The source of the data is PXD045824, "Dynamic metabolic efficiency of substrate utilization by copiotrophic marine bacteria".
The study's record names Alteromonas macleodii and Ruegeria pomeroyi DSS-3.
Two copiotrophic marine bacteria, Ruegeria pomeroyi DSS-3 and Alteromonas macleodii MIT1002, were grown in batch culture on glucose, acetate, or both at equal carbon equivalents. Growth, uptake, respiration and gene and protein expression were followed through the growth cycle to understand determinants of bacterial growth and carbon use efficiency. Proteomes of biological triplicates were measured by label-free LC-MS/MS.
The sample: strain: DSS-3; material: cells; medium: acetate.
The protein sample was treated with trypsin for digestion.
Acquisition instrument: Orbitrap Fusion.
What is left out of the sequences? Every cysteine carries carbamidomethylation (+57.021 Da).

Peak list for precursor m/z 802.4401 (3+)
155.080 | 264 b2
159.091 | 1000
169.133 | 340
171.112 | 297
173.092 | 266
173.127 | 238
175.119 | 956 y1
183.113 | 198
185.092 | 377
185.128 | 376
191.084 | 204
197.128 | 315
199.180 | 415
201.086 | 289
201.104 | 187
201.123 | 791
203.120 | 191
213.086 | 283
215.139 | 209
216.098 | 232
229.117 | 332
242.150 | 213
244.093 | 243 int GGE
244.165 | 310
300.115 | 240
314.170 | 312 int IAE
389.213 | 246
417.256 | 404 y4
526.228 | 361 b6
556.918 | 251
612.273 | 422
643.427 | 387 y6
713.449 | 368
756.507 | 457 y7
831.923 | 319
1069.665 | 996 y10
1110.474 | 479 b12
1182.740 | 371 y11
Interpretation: PGGENAPAEATDLIAELLLLGGKR
Chance of being right: 0.90
Modifications: none | Molecular formula: C105H177N29O35 | Precursor mass error: +0.9 ppm | Matched intensity: 37% | Bonds covered: 9 of 23 | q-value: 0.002 | Source protein: Lipopolysaccharide export system protein LptC (SPO0081, Q5LWN0) | Location: 82-105 | Protein's organism: Ruegeria pomeroyi | Observed mass: 2404.298 Da | Residues whose order the peaks leave open: P1-G2, G3-A6, P7-D12, A15-L17, G21-K23